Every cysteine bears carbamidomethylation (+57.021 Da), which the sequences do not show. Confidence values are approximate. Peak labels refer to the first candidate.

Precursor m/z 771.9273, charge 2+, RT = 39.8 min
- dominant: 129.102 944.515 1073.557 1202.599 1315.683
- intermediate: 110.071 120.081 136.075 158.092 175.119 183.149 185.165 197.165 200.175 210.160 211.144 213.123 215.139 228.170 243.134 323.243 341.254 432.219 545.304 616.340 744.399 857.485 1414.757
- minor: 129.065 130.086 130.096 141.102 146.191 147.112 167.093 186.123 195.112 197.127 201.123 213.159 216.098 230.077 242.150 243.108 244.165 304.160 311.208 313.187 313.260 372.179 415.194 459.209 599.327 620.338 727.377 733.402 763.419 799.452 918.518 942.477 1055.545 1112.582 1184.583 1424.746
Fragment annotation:
mz,ion
158.092,y1-17
175.119,y1
185.165,int VI-28
200.175,a2
201.123,int SL
210.160,b2-18
211.144,b2-17
213.159,int VI
215.139,int IE-28
228.170,b2
242.150,int LQ
243.134,int IE
304.160,y2
313.187,int LQA
313.260,a3
323.243,b3-18
341.254,b3
372.179,int IEE
415.194,y3-17
432.219,y3
459.209,int IEES
545.304,y4
616.340,y5
727.377,y6-17
744.399,y6
763.419,precursor-17^2
799.452,b7
857.485,y7
944.515,y8
1055.545,y9-18
1073.557,y9
1184.583,y10-18
1202.599,y10
1315.683,y11
1414.757,y12
ID: KVIEESLQALQER (99%)
Modified residues: none
Calculated mass: 1541.8413 Da
Share of listed intensity explained: 64%
Bonds covered: 12 of 12
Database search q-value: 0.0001
Protein: Uncharacterized protein YqeB (yqeB, Q46808)
Residues: 56-68
Species: Escherichia coli
Neutral mass: 1541.840 Da
Order not shown by the fragments: none

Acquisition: Sample: Escherichia coli. Cleaved with trypsin. Acquisition details: instrument Q Exactive, fragmentation HCD.